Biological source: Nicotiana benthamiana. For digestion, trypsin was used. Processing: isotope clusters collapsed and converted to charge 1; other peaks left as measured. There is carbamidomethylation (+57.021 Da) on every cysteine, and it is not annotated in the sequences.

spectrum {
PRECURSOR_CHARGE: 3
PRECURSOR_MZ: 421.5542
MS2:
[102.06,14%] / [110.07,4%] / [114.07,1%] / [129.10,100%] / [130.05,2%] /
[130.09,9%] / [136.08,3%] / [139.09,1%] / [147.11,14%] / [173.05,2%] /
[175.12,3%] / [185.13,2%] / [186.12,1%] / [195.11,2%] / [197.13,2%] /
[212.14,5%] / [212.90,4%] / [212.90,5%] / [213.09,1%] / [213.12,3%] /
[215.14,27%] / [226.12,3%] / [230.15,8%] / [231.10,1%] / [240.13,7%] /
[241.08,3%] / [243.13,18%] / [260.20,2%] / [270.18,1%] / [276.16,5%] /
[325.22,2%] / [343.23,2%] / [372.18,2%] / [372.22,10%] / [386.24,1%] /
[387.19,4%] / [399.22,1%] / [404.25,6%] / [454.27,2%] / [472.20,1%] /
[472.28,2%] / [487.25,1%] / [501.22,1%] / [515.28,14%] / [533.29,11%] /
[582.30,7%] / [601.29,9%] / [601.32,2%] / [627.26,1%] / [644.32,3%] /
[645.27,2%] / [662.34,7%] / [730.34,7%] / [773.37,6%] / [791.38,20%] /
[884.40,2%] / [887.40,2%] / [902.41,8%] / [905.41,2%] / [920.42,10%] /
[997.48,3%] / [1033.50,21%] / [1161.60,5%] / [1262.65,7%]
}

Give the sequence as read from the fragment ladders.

The neutral mass is 1261.641 Da for the 3+ precursor at m/z 421.5542.

y ladder as read from the C-terminus, with water plus a proton (19.018) as the base:
y1 147.11: +128.09 = K
y2 276.16: +129.05 = E
y3 404.25: +128.09 = K
y4 533.29: +129.04 = E
y5 662.34: +129.05 = E
y6 791.38: +129.04 = E
y7 920.42: +129.04 = E
y8 1033.50: +113.08 = L/I
y9 1161.60: +128.10 = K
Going from the last y ion to the whole peptide (MH+): 101.05 = T

From a start of one proton (1.007), the b ions read from the N-terminal end:
b2 230.15: +229.14 = a gap consistent with K + T
b3 343.23: +113.08 = L/I
b4 472.28: +129.05 = E
b5 601.32: +129.04 = E

Calculated mass 1261.640 Da; matched peptide TKLEEEEKEK. The steps do not tell L from I, so the letters chosen there are not shown by the ladders.

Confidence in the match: 99%
Fragment ions: 129.10 y1-H2O | 1033.50 y8 | 791.38 y6 | 102.06 imm(E) | 515.28 y4-H2O | 147.11 y1 | 533.29 y4 | 920.42 y7 | 130.09 y1-NH3 | 902.41 y7-H2O | 230.15 b2 | 662.34 y5 | 1262.65 parent | 404.25 y3 | 773.37 y6-H2O | 212.14 b2-H2O | 1161.60 y9 | 276.16 y2 | 387.19 y6-H2O++ | 644.32 y5-H2O | 213.12 b2-NH3 | 601.32 b5 | 343.23 b3 | 325.22 b3-H2O | 472.28 b4 | 454.27 b4-H2O | 372.18 internal-LEE | 386.24 y3-H2O | 501.22 internal-LEEE